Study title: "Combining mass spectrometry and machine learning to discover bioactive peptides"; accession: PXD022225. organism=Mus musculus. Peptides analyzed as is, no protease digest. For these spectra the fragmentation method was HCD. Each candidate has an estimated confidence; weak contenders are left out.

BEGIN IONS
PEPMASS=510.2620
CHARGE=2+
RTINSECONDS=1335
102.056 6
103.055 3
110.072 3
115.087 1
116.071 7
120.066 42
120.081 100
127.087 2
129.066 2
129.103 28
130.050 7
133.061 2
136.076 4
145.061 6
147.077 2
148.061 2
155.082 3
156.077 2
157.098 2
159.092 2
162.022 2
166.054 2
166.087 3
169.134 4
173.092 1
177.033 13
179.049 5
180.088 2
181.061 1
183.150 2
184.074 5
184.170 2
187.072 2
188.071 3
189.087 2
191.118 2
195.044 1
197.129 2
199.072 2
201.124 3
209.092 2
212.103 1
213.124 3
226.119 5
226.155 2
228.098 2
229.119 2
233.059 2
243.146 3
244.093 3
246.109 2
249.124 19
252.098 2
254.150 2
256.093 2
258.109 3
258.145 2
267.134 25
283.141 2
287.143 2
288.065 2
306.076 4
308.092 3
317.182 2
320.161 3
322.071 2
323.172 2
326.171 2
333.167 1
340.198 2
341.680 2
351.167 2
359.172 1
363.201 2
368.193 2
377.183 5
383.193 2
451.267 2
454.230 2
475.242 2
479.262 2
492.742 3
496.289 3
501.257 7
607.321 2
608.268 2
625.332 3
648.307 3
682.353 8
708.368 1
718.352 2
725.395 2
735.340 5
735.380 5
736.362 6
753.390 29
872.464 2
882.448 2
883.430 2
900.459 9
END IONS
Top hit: KNGPVEGAFT - 99%
Molecular formula: C45H70N12O15
Calculated monoisotopic mass: 1018.5084 Da
Precursor mass error: +1.1 ppm
Share of listed intensity explained: 64%
Bonds covered: 6 of 9
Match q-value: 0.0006
Protein match: Cathepsin B (Ctsb, P10605)
Protein positions: 245-254
Species: Mus musculus
Measured neutral mass: 1018.509 Da
Order not shown by the fragments: K1-N2, G3-V5
Interpreted peaks:
102.06 → y1-H2O
120.07 → y1
120.08 → Imm-F
127.09 → GP-CO internal
129.07 → GA internal
155.08 → GP internal
169.13 → PV-CO internal
187.07 → EG internal
197.13 → PV internal
201.12 → VE-CO internal
226.12 → b2-NH3
229.12 → VE internal
243.15 → b2
249.12 → y2-H2O
254.15 → GPV internal
258.11 → EGA internal
267.13 → y2
283.14 → b3-NH3
320.16 → y3-H2O
326.17 → PVE internal
333.17 → b7-NH3(2+)
341.68 → b7(2+)
368.19 → b8-H2O(2+)
377.18 → y4-H2O
383.19 → GPVE internal
454.23 → PVEGA internal
479.26 → b5-NH3
496.29 → b5
501.26 → prec-H2O(2+)
607.32 → b6-H2O
625.33 → b6
682.35 → b7
725.40 → a8
735.38 → b8-H2O
736.36 → b8-NH3
753.39 → b8
872.46 → a9
882.45 → b9-H2O
883.43 → b9-NH3
900.46 → b9